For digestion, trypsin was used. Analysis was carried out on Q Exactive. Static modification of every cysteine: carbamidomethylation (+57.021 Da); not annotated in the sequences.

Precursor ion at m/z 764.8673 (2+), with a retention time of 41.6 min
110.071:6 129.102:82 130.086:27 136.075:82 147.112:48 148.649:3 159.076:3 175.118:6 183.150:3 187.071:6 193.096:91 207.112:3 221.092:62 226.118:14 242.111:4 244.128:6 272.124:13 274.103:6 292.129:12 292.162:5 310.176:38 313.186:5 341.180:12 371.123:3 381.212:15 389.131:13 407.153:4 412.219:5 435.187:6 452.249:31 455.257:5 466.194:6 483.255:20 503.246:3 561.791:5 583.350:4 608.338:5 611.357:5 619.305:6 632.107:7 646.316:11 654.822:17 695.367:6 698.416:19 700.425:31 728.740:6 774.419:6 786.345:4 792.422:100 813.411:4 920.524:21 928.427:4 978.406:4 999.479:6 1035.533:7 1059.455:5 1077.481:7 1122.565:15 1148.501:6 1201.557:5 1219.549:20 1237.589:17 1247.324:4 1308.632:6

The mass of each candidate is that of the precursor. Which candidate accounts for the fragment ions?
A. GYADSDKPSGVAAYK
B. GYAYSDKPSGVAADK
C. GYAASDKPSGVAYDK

A, peptide GYADSDKPSGVAAYK.

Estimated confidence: very high, 99%
Ions assigned: 129.102 y(1)-H2O; 130.086 y(1)-NH3; 136.075 Imm-Y; 147.112 y(1); 159.076 internal-AD-CO; 187.071 internal-AD; 193.096 a(2); 221.092 b(2); 242.111 internal-PSG; 244.128 internal-DK; 274.103 internal-ADS; 292.129 b(3); 292.162 y(2)-H2O; 310.176 y(2); 313.186 internal-KPS; 341.180 internal-DKP; 381.212 y(3); 389.131 internal-ADSD; 407.153 b(4); 412.219 internal-PSGVA; 452.249 y(4); 483.255 internal-PSGVAA; 561.791 y(11) 2+; 608.338 y(6); 619.305 y(12) 2+; 646.316 y(13)-NH3 2+; 654.822 y(13) 2+; 695.367 y(7); 774.419 y(8)-H2O; 792.422 y(8); 920.524 y(9); 978.406 b(10); 1035.533 y(10); 1059.455 b(11)-H2O; 1077.481 b(11); 1122.565 y(11); 1148.501 b(12); 1201.557 b(13)-H2O; 1219.549 b(13); 1237.589 y(12); 1308.632 y(13)